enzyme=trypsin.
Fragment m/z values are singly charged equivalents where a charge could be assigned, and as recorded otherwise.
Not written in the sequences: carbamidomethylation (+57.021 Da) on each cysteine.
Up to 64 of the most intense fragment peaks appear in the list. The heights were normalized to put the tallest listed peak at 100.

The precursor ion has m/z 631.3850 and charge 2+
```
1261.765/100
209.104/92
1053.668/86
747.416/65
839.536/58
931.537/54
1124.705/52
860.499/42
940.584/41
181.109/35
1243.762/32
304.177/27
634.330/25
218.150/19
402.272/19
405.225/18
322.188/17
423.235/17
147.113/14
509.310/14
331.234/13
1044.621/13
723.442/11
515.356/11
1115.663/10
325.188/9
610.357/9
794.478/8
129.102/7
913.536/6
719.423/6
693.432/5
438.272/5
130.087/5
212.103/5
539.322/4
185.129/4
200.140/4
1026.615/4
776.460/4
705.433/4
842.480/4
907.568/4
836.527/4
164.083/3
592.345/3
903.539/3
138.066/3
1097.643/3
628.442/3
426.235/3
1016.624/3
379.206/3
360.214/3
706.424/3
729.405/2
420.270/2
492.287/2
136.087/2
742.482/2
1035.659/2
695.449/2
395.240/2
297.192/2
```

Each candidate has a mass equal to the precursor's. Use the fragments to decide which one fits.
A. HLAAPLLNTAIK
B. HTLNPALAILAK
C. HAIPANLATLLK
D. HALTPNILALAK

Option D.

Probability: 99%
Peaks accounted for: 147.113 = y1 +K; 218.150 = y2 +A; 331.234 = y3 +L; 402.272 = y4 +A; 515.356 = y5 +L; 628.442 = y6 +I; 742.482 = y7 +N; 839.536 = y8 +P; 420.270 = y8^2; 940.584 = y9 +T; 1053.668 = y10 +L; 1124.705 = y11 +A; 209.104 = b2 +HA; 322.188 = b3 +L; 423.235 = b4 +T; 634.330 = b6 +PN; 747.416 = b7 +I; 860.499 = b8 +L; 931.537 = b9 +A; 1044.621 = b10 +L; 1115.663 = b11 +A; 129.102 = y1-H2O; 130.087 = y1-NH3; 200.140 = y2-H2O; 1035.659 = y10-H2O; 304.177 = b3-H2O; 405.225 = b4-H2O; 729.405 = b7-H2O; 1026.615 = b10-H2O; 1097.643 = b11-H2O; 181.109 = a2; 395.240 = a4; 719.423 = a7; 903.539 = a9; 1016.624 = a10; 1261.765 = prec; 185.129 = internal-AL; 212.103 = internal-PN; 325.188 = internal-PNI; 426.235 = internal-LTPN; 438.272 = internal-PNIL; 509.310 = internal-PNILA